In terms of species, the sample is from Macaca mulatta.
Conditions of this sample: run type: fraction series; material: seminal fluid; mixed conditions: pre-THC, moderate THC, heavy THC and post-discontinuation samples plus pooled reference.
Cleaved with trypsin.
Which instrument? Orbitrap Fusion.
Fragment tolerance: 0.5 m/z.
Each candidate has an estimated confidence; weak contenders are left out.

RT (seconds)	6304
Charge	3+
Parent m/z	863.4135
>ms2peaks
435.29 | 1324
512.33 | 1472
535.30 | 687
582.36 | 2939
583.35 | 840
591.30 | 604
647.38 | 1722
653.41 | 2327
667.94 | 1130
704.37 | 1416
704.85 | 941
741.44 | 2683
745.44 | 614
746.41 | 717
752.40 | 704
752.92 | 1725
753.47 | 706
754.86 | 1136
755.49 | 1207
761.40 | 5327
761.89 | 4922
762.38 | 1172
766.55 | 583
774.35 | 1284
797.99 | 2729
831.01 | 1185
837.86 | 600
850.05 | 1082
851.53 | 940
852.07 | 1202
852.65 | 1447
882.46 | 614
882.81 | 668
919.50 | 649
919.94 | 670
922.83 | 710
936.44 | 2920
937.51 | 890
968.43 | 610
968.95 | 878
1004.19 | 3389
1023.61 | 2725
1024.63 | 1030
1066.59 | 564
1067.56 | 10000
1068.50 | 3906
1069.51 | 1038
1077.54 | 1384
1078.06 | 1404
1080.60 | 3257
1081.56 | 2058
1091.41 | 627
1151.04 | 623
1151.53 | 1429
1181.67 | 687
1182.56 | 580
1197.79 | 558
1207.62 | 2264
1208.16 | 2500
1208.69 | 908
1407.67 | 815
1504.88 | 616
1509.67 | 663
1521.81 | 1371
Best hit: [+304.2071]-QDVC[+57.0215]EMPNETGPC[+57.0215]LAFFIR, 99%
Modifications: a TMTpro tag on the N-terminus, carbamidomethylation on C4 and carbamidomethylation on C13
Elemental formula: C106[13C]7H175N27[15N]2O34S3
Error: -0.3 ppm
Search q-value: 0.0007
Order not shown by the fragments: Q1-V3, C4-E5, P7-E9, P12-C13
Identified fragments:
m/z 435.29: y3
m/z 512.33: y8(2+)
m/z 582.36: y4
m/z 583.35: y4 isotope
m/z 591.30: y10(2+)
m/z 647.38: b3
m/z 653.41: y5
m/z 752.40: y13-H2O(2+)
m/z 754.86: b10(2+)
m/z 761.40: y13(2+)
m/z 766.55: y6
m/z 774.35: b11-H2O(2+)
m/z 882.46: y15-H2O(2+)
m/z 919.50: b5-NH3
m/z 936.44: b5
m/z 937.51: b5 isotope
m/z 968.43: b14(2+)
m/z 1004.19: b15(2+)
m/z 1023.61: y8
m/z 1024.63: y8 isotope
m/z 1067.56: b6
m/z 1068.50: b6 isotope
m/z 1077.54: b16(2+)
m/z 1080.60: y9
m/z 1081.56: y9 isotope
m/z 1151.04: b17(2+)
m/z 1181.67: y10
m/z 1182.56: y10 isotope
m/z 1207.62: b18(2+)
m/z 1407.67: b9
m/z 1521.81: y13